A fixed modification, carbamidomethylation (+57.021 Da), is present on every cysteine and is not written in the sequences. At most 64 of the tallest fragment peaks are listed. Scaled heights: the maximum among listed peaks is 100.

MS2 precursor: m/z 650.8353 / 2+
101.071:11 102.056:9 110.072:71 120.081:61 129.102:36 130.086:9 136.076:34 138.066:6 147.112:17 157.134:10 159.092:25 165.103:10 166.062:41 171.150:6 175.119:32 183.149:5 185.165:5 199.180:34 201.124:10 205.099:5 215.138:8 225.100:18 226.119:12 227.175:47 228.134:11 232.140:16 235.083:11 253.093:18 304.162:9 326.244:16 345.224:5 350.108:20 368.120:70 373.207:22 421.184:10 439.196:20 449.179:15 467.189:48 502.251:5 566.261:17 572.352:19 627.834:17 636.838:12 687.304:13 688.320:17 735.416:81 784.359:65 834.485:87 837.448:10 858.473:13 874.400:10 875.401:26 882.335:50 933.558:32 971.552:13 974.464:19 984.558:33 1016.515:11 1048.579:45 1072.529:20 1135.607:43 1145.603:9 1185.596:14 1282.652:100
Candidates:
* [+27.9949]-HSDVVYNLIGR, probability 85%
Modifications: formylation on the N-terminus; Molecular formula: C57H89N17O18; Bond coverage: 9 of 10; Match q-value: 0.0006; Protein match: NmrA-like domain-containing protein (SMACR_03511, A0A8S8ZJ96); Taxon: Sordaria macrospora; Precursor neutral mass: 1299.656 Da; Order not shown by the fragments: N7-L8
Ion assignments: [(175.12, "y1"), (232.14, "y2"), (345.22, "y3"), (572.35, "y5"), (735.42, "y6"), (834.49, "y7"), (933.56, "y8"), (1048.58, "y9"), (1135.61, "y10"), (166.06, "b1"), (253.09, "b2"), (368.12, "b3"), (467.19, "b4"), (566.26, "b5"), (235.08, "b2-H2O"), (350.11, "b3-H2O"), (449.18, "b4-H2O"), (138.07, "a1"), (225.10, "a2"), (439.20, "a4"), (199.18, "LI-CO internal"), (227.18, "LI internal"), (228.13, "NL internal"), (110.07, "H immonium"), (136.08, "Y immonium")]

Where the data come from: Species of origin: Sordaria macrospora. Mycelium grown 3 d in liquid BMM; anti-TagRFP-T immunoprecipitation on Protein G Dynabeads; SDS-PAGE, lanes cut into 4 pieces, tryptic in-gel digestion, C18 StageTips; nanoLC C18 94 min gradient, Q Exactive HF, top10 HCD DDA; MaxQuant LFQ. The sample: material: mycelium; medium: biomalt maize medium (BMM), liquid; time: 3 days growth; extract: anti-TagRFP-T pulldown, in-gel tryptic digest. Digestion: trypsin. Measurements were performed with Q Exactive HF as the instrument. Peaks come from MaxQuant's processed lists, in which most multiply charged fragments are given as 1+.